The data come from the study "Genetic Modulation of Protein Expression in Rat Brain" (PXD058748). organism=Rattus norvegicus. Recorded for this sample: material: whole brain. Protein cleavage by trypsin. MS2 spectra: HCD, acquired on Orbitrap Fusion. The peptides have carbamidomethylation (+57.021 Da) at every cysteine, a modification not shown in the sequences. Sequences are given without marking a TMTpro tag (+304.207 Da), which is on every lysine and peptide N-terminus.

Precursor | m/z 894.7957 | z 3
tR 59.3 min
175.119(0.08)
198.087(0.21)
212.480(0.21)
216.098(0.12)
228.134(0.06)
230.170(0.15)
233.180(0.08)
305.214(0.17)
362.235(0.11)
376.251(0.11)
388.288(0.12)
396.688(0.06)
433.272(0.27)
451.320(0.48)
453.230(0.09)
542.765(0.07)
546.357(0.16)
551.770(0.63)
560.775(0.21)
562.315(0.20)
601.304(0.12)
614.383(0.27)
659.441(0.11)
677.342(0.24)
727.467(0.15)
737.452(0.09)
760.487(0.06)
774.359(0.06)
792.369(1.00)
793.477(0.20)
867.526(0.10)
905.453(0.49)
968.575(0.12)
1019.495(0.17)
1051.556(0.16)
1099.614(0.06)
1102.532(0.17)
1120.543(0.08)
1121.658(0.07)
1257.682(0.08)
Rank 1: GAEDDLNTVAAGTM[Oxidation]TGMLYK
Match confidence: about even
Could also be: GAEDDLNTVAAGTMTGM[Oxidation]LYK (about even)
Positional isomers that this scan does not fully resolve.
Precursor neutral mass: 2681.365 Da
Assigned peaks for the leading candidate: internal NT-H2O = 198.087, internal NT = 216.098, internal LN = 228.134, whole tag = 305.214, b1 = 362.235, b2 = 433.272, y1 = 451.320, b3 = 562.315, y2 = 614.383, b4 = 677.342, y3 = 727.467, b5-H2O = 774.359, b5 = 792.369, b6 = 905.453, b7 = 1019.495, y7-CH4SO = 1099.614, b8-H2O = 1102.532, b8 = 1120.543, y9-CH4SO = 1257.682